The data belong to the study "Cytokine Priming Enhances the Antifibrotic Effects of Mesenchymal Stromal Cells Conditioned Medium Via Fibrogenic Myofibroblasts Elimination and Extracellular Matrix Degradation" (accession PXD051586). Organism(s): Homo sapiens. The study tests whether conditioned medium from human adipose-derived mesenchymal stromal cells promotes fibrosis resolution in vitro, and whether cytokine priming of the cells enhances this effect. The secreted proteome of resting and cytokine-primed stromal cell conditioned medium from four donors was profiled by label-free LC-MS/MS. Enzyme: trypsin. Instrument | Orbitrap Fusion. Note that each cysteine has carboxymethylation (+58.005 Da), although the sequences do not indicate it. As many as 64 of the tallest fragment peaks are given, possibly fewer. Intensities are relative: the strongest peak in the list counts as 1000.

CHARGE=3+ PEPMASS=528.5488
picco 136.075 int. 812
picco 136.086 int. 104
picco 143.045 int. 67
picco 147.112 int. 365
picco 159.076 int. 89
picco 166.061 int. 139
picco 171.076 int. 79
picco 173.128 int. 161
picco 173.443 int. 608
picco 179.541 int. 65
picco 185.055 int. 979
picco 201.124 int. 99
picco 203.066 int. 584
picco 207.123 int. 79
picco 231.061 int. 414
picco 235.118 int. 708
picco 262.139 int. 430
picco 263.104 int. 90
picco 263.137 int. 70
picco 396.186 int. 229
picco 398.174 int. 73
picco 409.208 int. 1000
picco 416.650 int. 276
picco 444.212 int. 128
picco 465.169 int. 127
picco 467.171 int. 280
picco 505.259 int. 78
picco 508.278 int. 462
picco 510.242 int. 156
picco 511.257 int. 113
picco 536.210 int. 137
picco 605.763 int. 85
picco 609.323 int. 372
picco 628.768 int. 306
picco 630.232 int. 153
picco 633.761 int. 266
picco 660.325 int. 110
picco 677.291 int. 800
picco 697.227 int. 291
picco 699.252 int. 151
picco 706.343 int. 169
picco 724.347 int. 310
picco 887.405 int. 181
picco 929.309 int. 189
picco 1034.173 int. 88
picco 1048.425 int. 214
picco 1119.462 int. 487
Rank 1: DDPHACYS[+27.9949]TVFDK (prob. 80%); DDPHACYST[+27.9949]VFDK (prob. 10%)
From protein: Albumin (ALB, P02769)
Species: Bos taurus
Neutral mass: 1582.625 Da
Peak annotations (first sequence):
picco 136.075 int. 812 <imm. Y>
picco 136.086 int. 104 <?>
picco 143.045 int. 67 <?>
picco 147.112 int. 365 <y1>
picco 159.076 int. 89 <?>
picco 166.061 int. 139 <?>
picco 171.076 int. 79 <?>
picco 173.128 int. 161 <int. TV-28>
picco 173.443 int. 608 <?>
picco 179.541 int. 65 <?>
picco 185.055 int. 979 <?>
picco 201.124 int. 99 <int. TV>
picco 203.066 int. 584 <a2>
picco 207.123 int. 79 <int. PH-28>
picco 231.061 int. 414 <b2>
picco 235.118 int. 708 <int. PH>
picco 262.139 int. 430 <y2>
picco 263.104 int. 90 <int. FD>
picco 263.137 int. 70 <?>
picco 396.186 int. 229 <?>
picco 398.174 int. 73 <?>
picco 409.208 int. 1000 <y3>
picco 416.650 int. 276 <?>
picco 444.212 int. 128 <y7^2>
picco 465.169 int. 127 <b4>
picco 467.171 int. 280 <int. PHAC>
picco 505.259 int. 78 <?>
picco 508.278 int. 462 <y4>
picco 510.242 int. 156 <?>
picco 511.257 int. 113 <?>
picco 536.210 int. 137 <b5>
picco 605.763 int. 85 <?>
picco 609.323 int. 372 <y5>
picco 628.768 int. 306 <y10^2>
picco 630.232 int. 153 <int. PHACY>
picco 633.761 int. 266 <?>
picco 660.325 int. 110 <?>
picco 677.291 int. 800 <y11^2>
picco 697.227 int. 291 <b6>
picco 699.252 int. 151 <?>
picco 706.343 int. 169 <y6-18>
picco 724.347 int. 310 <y6>
picco 887.405 int. 181 <y7>
picco 929.309 int. 189 <?>
picco 1034.173 int. 88 <?>
picco 1048.425 int. 214 <y8>
picco 1119.462 int. 487 <y9>